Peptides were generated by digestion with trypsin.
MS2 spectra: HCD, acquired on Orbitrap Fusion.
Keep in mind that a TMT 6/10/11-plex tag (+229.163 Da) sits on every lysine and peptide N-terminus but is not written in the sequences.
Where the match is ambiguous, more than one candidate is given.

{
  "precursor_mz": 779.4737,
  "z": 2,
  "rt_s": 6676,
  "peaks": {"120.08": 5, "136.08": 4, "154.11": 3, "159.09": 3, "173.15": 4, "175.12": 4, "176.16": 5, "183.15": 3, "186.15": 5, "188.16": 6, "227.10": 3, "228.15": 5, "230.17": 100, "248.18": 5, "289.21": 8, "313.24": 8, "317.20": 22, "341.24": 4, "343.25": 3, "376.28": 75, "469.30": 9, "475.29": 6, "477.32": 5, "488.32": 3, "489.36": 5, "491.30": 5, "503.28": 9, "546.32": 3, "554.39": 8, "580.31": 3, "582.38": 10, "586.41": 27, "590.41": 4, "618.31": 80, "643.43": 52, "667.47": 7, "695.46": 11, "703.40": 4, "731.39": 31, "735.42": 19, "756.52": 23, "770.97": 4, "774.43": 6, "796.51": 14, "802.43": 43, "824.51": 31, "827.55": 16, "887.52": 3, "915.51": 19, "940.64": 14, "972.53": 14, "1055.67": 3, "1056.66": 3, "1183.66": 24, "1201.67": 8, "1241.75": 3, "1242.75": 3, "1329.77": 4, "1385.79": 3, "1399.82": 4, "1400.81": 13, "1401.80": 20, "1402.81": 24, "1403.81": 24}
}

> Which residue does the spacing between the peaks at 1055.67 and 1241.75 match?
With a residue mass of 186.08, tryptophan (W) matches the gap of 186.08.

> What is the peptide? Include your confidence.
SWDLALGPLK, firm, 99%

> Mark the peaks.
159.09: Imm-W
230.17: cleaved tag
289.21: a1
317.20: b1
376.28: y1
475.29: a2
489.36: y2
503.28: b2
586.41: y3
618.31: b3
643.43: y4
703.40: a4
731.39: b4
756.52: y5
774.43: a5
802.43: b5
827.55: y6
887.52: a6
915.51: b6
940.64: y7
972.53: b7
1055.67: y8
1056.66: y8 13C
1241.75: y9
1242.75: y9 13C

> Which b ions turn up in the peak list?
b1, b2, b3, b4, b5, b6 and b7.